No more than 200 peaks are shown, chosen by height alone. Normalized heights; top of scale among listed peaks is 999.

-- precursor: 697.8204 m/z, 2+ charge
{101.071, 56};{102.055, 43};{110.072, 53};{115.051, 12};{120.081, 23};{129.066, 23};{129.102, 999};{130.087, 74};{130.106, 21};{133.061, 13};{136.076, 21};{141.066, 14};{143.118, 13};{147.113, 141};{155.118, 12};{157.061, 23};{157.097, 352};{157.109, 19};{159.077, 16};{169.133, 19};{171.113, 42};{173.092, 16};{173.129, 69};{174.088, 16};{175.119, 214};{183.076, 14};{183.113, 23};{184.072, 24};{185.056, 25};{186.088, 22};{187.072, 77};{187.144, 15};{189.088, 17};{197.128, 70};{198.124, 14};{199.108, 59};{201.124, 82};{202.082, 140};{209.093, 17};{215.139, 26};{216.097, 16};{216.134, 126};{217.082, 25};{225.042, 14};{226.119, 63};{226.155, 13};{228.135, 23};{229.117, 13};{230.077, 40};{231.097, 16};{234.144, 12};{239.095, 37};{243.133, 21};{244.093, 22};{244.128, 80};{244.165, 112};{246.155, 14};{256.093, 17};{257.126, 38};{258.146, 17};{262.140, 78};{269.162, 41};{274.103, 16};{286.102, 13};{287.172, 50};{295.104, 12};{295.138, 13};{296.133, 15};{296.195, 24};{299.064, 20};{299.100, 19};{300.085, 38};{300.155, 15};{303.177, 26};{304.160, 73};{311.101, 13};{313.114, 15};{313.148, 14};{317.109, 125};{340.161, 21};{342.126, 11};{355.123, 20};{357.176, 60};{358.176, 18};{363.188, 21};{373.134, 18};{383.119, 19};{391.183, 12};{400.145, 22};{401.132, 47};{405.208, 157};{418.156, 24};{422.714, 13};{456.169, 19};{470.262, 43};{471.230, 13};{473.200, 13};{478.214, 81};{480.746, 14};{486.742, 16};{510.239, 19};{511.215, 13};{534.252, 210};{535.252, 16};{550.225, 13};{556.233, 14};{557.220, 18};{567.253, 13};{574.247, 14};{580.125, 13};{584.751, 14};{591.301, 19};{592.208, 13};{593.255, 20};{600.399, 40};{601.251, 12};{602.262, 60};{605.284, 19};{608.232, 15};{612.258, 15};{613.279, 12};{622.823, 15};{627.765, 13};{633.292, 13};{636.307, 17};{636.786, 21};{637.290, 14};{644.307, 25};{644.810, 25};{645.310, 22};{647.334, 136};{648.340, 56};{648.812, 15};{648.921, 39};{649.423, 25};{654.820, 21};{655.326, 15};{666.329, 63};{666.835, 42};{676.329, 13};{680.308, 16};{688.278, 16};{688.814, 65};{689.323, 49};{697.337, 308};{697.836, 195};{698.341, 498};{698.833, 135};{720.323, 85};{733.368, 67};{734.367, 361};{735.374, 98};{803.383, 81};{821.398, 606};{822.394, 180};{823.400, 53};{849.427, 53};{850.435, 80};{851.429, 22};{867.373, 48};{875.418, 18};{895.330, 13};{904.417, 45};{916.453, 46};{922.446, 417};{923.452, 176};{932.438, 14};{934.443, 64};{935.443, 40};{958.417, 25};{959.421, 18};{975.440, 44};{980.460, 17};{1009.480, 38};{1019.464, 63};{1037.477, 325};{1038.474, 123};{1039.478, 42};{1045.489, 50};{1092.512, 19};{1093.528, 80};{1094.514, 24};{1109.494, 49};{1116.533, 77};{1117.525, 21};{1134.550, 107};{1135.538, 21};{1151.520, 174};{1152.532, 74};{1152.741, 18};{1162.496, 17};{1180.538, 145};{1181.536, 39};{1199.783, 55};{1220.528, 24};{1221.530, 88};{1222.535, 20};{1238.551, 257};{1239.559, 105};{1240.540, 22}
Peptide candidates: {"GVSNDTSSLETER": "99%"}
Calculated mass: 1393.6321 Da; Protein: Histone-lysine N-methyltransferase EHMT2 (EHMT2, Q96KQ7); Protein's organism: Homo sapiens; Precursor neutral mass: 1393.626 Da
What each peak is: 129.10 is a2, 821.40 is y7, 922.45 is y8, 734.37 is y6, 157.10 is b2, 1037.48 is y9, 1238.55 is y11, 175.12 is y1, 534.25 is y4, 923.45 is y8 M+1, 1151.52 is y10, 405.21 is y3, 202.08 is int. SN, 647.33 is y5, 216.13 is a3, 317.11 is int. SND, 1038.47 is y9 M+1, 1239.56 is y11 M+1, 735.37 is y6 M+1, 1221.53 is y11-NH3, 201.12 is int. SL, 803.38 is y7-H2O, 244.13 is b3, 1152.53 is y10 M+1, 304.16 is y2, 173.13 is int. SL-CO, 688.81 is p-H2O++, 226.12 is b3-H2O, 1019.46 is y9-H2O, 648.34 is y5 M+1, 102.06 is imm. E, 1039.48 is y9 M+2, 230.08 is int. ND, 215.14 is int. LE-CO, 217.08 is int. DT, 184.07 is int. SN-H2O, 418.16 is int. SNDT, 1220.53 is b12, 183.11 is int. SL-H2O, 340.16 is b4-H2O, 243.13 is int. LE, 130.11 is a2 M+1, 1222.54 is y11-NH3 M+1, 157.11 is y1-H2O, 456.17 is b5-NH3, 299.10 is int. SND-H2O, 510.24 is y9-H2O++, 557.22 is b6-NH3, 189.09 is int. TS, 231.10 is int. ET, 174.09 is int. SN-CO, 535.25 is y4 M+1, 556.23 is b6-H2O, 574.25 is b6, 567.25 is y10-H2O++, 473.20 is b5

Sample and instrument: The sample was taken from Homo sapiens. Conditions of this sample: run type: fraction series; strain: MHCC97H; material: cells; health: hepatocellular carcinoma; method: Q Exactive, data-dependent LC-MS/MS; fraction: fraction 14. Tandem mass spectra were obtained by HCD.